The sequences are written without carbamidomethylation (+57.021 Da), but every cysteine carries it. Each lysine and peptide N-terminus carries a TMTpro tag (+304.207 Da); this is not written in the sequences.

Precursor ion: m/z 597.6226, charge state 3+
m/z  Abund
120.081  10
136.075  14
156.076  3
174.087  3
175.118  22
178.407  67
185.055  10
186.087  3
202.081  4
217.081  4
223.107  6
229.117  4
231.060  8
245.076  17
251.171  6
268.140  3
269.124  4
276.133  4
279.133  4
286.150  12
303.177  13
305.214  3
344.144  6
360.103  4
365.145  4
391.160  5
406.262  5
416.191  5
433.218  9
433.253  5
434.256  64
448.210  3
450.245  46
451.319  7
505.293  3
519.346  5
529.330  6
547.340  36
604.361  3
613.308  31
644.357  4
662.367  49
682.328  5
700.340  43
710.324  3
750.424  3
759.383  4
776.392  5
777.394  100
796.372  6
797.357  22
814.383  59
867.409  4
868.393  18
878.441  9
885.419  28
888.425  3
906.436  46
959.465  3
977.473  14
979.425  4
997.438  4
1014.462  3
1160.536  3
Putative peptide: EIDDEANSYFQR
Match confidence: 0.99
Runners-up: none
Molecular formula: C71[13C]7H116N18[15N]2O28 | Monoisotopic mass: 1789.8443 Da | Precursor mass error: +0.9 ppm | Explained intensity: 84% | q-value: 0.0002 | Protein: CCR4-NOT transcription complex subunit 1 (CNOT1, A5YKK6) | Residues: 843-854 | Species: Homo sapiens | Measured neutral mass: 1789.846 Da
Marked peaks:
  120.081 immonium F
  136.075 immonium Y
  174.087 internal NS-CO
  175.118 y1+
  186.087 internal AN
  202.081 internal NS
  217.081 internal DE-CO
  229.117 internal ID
  231.060 internal DD
  245.076 internal DE
  276.133 internal FQ
  286.150 y2-NH3+
  303.177 y2+
  305.214 tag ion
  344.144 internal IDD
  360.103 internal DDE
  365.145 internal NSY
  406.262 a1+
  433.218 y3-NH3+
  434.256 b1+
  450.245 y3+
  519.346 a2+
  529.330 b2-H2O+
  547.340 b2+
  613.308 y4+
  644.357 b3-H2O+
  662.367 b3+
  682.328 y5-H2O+
  700.340 y5+
  759.383 b4-H2O+
  777.394 b4+
  796.372 y6-H2O+
  797.357 y6-NH3+
  814.383 y6+
  867.409 y7-H2O+
  868.393 y7-NH3+
  878.441 a5+
  885.419 y7+
  888.425 b5-H2O+
  906.436 b5+
  959.465 b6-H2O+
  977.473 b6+
  997.438 y8-NH3+
  1014.462 y8+
  1160.536 b8-H2O+

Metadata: The sample comes from Homo sapiens. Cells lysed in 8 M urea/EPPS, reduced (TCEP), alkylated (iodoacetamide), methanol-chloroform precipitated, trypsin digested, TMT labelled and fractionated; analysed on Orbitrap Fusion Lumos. Cleaved with trypsin. Mass spectrometer: Orbitrap Fusion Lumos. Fragmentation method: HCD.